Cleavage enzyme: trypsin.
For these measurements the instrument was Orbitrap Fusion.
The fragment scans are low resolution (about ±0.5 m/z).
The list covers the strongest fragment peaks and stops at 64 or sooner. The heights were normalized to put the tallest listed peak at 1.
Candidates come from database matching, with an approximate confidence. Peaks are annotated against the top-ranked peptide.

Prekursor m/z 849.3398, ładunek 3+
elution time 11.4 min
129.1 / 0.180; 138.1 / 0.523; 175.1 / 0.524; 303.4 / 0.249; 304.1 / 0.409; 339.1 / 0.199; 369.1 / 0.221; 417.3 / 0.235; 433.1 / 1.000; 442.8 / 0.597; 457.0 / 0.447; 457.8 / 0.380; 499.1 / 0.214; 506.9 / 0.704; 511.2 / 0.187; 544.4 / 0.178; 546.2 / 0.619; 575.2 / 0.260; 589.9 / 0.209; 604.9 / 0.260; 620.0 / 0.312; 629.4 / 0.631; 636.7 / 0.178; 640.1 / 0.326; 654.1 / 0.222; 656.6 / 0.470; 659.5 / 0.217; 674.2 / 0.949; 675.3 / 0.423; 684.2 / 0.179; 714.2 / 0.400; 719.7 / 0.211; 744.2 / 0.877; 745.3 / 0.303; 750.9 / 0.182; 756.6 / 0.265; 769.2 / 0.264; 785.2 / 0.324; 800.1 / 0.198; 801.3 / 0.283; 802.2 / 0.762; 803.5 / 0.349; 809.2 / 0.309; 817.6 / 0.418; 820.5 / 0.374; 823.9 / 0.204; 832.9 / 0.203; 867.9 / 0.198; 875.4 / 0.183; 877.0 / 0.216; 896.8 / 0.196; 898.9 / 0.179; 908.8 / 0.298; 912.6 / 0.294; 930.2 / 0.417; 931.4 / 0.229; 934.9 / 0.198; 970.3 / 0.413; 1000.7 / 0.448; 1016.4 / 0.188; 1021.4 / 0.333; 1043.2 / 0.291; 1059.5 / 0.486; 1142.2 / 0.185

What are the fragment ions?
433.1	y3
674.2	y5
744.2	b13(2+)
802.2	y6
629.4	b11(2+)
546.2	y4
442.8	b8(2+)
175.1	y1
1059.5	y8
1000.7	b17(2+)
675.3	y5+i
930.2	y7
304.1	y2
809.2	b14(2+)
769.2	b7
931.4	y7+i
654.1	b6
339.1	a3
511.2	a5
1142.2	b10

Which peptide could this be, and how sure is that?
  HKTGDDDDEEDDDEQQQLEER, probability 99%